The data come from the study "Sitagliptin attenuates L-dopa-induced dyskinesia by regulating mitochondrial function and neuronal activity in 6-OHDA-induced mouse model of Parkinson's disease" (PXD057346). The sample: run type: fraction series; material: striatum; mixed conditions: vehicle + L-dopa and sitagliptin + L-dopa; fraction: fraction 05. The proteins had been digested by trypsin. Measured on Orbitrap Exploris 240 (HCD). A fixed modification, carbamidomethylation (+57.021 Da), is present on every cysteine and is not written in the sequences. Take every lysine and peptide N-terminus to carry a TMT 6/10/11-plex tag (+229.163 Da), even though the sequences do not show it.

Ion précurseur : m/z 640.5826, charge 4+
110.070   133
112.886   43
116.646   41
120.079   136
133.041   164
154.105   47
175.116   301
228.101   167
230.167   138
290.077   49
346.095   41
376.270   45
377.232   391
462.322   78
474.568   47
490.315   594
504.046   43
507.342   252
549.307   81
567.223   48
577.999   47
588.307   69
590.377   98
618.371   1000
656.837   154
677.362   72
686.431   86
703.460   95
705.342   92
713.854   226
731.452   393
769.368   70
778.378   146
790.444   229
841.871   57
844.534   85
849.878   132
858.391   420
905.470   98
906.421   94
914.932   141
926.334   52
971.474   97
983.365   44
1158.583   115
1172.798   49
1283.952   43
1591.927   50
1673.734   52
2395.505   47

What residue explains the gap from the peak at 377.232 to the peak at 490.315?
Subtraction gives 113.083, which matches the residue mass of leucine or isoleucine (L/I) (113.084).

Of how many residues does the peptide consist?
The peptide has 18 residues.

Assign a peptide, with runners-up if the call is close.
FLQLLCENHNRDLQNFLR 99%

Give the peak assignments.
110.070 = immonium H, 120.079 = immonium F, 133.041 = immonium C(cam), 175.116 = y1, 230.167 = tag ion, 290.077 = int. CE, 377.232 = b1, 462.322 = a2, 490.315 = b2, 549.307 = y4, 588.307 = y9 2+, 590.377 = a3, 618.371 = b3, 656.837 = y10 2+, 677.362 = y5, 703.460 = a4, 705.342 = y11-NH3 2+, 713.854 = y11 2+, 731.452 = b4, 769.368 = y12-H2O 2+, 778.378 = y12 2+, 790.444 = y6, 844.534 = b5, 849.878 = y13-NH3 2+, 858.391 = y13 2+, 905.470 = y7, 906.421 = y14-NH3 2+, 914.932 = y14 2+, 971.474 = y15 2+, 1158.583 = y9-NH3